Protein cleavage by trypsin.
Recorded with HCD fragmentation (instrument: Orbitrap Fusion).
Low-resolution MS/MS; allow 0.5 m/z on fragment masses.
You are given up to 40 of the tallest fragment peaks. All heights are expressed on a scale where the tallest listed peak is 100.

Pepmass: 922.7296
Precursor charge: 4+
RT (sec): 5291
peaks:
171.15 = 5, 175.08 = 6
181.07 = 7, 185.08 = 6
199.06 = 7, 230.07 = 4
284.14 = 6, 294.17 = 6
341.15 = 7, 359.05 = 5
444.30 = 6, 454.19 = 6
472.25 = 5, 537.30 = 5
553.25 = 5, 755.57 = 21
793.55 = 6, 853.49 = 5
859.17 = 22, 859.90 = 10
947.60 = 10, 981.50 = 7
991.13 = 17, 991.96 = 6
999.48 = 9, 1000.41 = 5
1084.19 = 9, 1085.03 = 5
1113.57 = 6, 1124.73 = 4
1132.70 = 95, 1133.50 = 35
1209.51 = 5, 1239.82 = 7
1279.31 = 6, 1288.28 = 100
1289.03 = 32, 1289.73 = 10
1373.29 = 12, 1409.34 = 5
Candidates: {"IASSIVAQTAGIPTLPWSGSGLRVDWQENDFSKR picked at isotope +1": "high, 90%"}
Modified residues: none
Monoisotopic mass: 3685.8853 Da
Matched intensity: 68%
Bonds covered: 12 of 33
From protein: Acetyl-CoA carboxylase 1 (Acaca, Q5SWU9)
Residues: 243-276
Precursor neutral mass: 3686.889 Da (M+1 peak)
Stretches of unproven order: I1-A2, V6-A10, P13-L15, G19-D30, F31-K33
Matched peaks:
175.08	y1
185.08	b2
341.15	b4-H2O
359.05	b4
444.30	a5
454.19	b5-H2O
472.25	b5
537.30	y4
553.25	b6-H2O
755.57	y19+++
859.17	y22+++
947.60	y16++
981.50	b11-H2O
991.13	y17++
999.48	b11
1000.41	b11 M+1
1084.19	y18++
1132.70	y19++ or b23++
1279.31	y22-H2O++
1288.28	y22++
1373.29	y24++